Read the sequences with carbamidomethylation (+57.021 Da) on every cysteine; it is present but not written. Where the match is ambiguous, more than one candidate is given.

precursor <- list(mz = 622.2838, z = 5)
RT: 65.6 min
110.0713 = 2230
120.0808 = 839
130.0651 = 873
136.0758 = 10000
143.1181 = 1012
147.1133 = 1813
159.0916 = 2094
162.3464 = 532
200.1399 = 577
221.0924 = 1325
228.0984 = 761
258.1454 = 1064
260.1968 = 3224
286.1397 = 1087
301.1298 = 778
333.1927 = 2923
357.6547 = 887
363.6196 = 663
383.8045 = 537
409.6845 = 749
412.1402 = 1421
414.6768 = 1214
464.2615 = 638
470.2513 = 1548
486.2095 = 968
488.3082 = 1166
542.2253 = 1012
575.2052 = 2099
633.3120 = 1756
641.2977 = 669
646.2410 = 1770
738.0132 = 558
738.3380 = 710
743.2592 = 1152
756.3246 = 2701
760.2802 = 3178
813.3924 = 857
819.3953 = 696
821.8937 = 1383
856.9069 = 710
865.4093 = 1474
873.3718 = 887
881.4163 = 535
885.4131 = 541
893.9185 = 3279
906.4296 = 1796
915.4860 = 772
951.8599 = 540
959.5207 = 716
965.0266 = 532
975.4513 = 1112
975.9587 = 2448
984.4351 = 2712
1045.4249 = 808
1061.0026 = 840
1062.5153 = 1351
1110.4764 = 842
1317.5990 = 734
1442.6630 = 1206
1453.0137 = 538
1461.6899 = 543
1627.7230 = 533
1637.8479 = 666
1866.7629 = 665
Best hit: NCHYANLN(+0.98)GLYGSTVDHQGVSWYHWK
Estimated probability: 99%
Molecular formula: C140H191N39O41S; Precursor mass error: +1.5 ppm; Bonds covered: 18 of 25; Taxon: Homo sapiens; Neutral mass: 3106.383 Da; Residues the ladder does not order: N1-H3, N8-G9, T14-V15, D16-Q18, G19-V20
Assignments: 110.0713 -> immonium H, 136.0758 -> immonium Y, 147.1133 -> y1, 159.0916 -> immonium W, 221.0924 -> int(YG), 286.1397 -> int(LN(+0.98)G), 301.1298 -> int(HY), 333.1927 -> y2, 412.1402 -> b3, 470.2513 -> y3, 486.2095 -> int(HYAN), 575.2052 -> b4, 633.3120 -> y4, 646.2410 -> b5, 743.2592 -> b6-NH3, 760.2802 -> b6, 819.3953 -> y5, 821.8937 -> y13++, 865.4093 -> y14++, 873.3718 -> b7, 885.4131 -> y15-NH3++, 893.9185 -> y15++, 906.4296 -> y6, 975.4513 -> y16++, 975.9587 -> y16++ 13C, 1045.4249 -> b9, 1062.5153 -> y8, 1442.6630 -> y11

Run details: The sample was obtained from Homo sapiens. Conditions of this sample: clinical group: histologically normal; time: adult; material: testis; extract: SDS-PAGE gel protein fractionation; method: gel fractionation, LTQ Orbitrap Elite; fraction: 02. Proteins were cut into peptides with trypsin. Precursors were fragmented using HCD.